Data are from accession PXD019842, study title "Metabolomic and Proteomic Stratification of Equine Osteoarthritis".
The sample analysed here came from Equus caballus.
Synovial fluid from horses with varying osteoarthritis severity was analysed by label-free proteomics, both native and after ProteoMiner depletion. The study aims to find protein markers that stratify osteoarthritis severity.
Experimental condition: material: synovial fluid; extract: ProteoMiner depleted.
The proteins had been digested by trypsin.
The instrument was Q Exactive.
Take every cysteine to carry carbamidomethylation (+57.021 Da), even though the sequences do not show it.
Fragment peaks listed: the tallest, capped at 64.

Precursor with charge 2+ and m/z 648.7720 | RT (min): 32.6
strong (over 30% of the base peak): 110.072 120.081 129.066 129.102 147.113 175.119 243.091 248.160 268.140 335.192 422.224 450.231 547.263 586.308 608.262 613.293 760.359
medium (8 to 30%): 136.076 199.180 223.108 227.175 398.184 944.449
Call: QCTM(+15.99)FYSTSR (good, 90%)
Modifications: oxidation on M4
Elemental formula: C53H81N15O19S2
Backbone bonds with an ion: 4 of 9
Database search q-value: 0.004
Taxon: Equus caballus
Order not shown by the fragments: Q1-M4, S7-S9
Assigned peaks: 120.081 (imm. F), 136.076 (imm. Y), 175.119 (y1), 450.231 (y4), 613.293 (y5), 760.359 (y6), 944.449 (y8-64)